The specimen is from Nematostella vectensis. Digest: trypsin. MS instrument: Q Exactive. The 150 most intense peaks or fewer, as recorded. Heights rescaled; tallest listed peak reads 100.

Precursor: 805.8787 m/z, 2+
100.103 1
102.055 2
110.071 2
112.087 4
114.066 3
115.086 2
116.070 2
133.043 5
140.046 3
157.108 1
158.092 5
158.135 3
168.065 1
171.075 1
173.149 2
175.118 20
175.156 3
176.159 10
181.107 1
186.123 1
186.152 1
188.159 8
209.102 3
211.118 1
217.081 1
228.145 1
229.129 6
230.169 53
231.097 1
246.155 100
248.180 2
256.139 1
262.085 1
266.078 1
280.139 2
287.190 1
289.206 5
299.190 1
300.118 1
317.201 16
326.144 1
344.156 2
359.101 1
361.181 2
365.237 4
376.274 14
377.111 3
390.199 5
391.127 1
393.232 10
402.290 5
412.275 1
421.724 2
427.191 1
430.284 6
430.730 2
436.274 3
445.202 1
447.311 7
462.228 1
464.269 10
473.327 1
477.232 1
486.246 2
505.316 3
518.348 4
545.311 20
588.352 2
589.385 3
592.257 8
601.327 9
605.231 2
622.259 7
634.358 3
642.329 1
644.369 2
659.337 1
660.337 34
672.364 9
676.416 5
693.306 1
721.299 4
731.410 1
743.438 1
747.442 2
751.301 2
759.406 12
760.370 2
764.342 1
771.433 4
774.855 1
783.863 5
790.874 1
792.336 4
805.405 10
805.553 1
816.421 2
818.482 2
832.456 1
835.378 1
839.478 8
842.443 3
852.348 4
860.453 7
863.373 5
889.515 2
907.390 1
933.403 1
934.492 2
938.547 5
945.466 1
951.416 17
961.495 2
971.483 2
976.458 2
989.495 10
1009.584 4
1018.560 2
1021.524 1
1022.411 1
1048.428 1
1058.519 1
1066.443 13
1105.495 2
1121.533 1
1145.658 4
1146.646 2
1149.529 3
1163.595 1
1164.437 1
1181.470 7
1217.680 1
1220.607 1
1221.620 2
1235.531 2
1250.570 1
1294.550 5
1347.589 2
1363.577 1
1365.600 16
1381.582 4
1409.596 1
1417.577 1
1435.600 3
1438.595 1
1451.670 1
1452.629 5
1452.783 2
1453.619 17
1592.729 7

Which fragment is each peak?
[(175.118, "y1"), (246.155, "y2"), (361.181, "y3"), (462.228, "y4"), (622.259, "y5"), (751.301, "y6"), (852.348, "y7"), (951.416, "y8"), (1066.443, "y9"), (1181.470, "y10"), (1294.550, "y11"), (317.201, "b1"), (430.284, "b2"), (545.311, "b3"), (660.337, "b4"), (759.406, "b5"), (860.453, "b6"), (989.495, "b7"), (1149.529, "b8"), (1250.570, "b9"), (1365.600, "b10"), (157.108, "y1-H2O"), (158.092, "y1-NH3"), (228.145, "y2-H2O"), (229.129, "y2-NH3"), (344.156, "y3-NH3"), (445.202, "y4-NH3"), (605.231, "y5-NH3"), (933.403, "y8-H2O"), (1048.428, "y9-H2O"), (1164.437, "y10-NH3"), (412.275, "b2-H2O"), (642.329, "b4-H2O"), (842.443, "b6-H2O"), (971.483, "b7-H2O"), (1347.589, "b10-H2O"), (289.206, "a1"), (402.290, "a2"), (731.410, "a5"), (832.456, "a6"), (961.495, "a7"), (1121.533, "a8"), (217.081, "int(TD)"), (231.097, "int(TE)"), (262.085, "int(C[Carbamidomethyl]T)"), (359.101, "int(C[Carbamidomethyl]TD-H2O)"), (377.111, "int(C[Carbamidomethyl]TD)"), (391.127, "int(TEC[Carbamidomethyl])"), (102.055, "imm E"), (112.087, "imm R-NH3"), (133.043, "imm C(cam)"), (230.169, "intact tag")]

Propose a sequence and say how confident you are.
[TMT6plex]-SIDDVTEC[Carbamidomethyl]TDAR
Estimated probability: 99%

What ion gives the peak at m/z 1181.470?
m/z 1181.470 is labelled y10, which refers to the last 10 residues (DDVTECTDAR), charge 1+.

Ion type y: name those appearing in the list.
y1, y2, y3, y4, y5, y6, y7, y8, y9, y10 and y11.

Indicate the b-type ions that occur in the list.
b1, b2, b3, b4, b5, b6, b7, b8, b9 and b10.